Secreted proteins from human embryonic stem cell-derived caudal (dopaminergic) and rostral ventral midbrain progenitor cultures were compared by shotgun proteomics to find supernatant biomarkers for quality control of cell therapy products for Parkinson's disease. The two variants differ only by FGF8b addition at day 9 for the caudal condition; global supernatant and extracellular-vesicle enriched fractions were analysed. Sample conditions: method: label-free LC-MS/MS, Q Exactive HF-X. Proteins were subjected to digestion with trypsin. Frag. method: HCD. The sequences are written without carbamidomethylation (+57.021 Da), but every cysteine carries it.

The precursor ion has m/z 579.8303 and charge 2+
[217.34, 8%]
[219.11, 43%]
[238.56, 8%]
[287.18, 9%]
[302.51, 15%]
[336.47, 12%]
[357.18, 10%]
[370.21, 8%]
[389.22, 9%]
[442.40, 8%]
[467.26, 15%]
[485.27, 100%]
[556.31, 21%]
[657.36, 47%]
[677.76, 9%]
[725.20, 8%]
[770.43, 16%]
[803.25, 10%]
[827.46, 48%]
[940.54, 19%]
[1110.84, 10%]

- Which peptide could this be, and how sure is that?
  AFLGLTAPPGSK [0.99]

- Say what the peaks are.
  485.27,y5
827.46,y9
657.36,y7
219.11,b2
556.31,y6
940.54,y10
770.43,y8
467.26,y5-18
389.22,b4
370.21,y4-18

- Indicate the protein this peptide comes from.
  Adapter SH3BGRL (SH3BGRL, O75368), residues 93 to 104.

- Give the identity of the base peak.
  The identity of the m/z 485.27 peak is y5: the last 5 residues (PPGSK), charge 1+.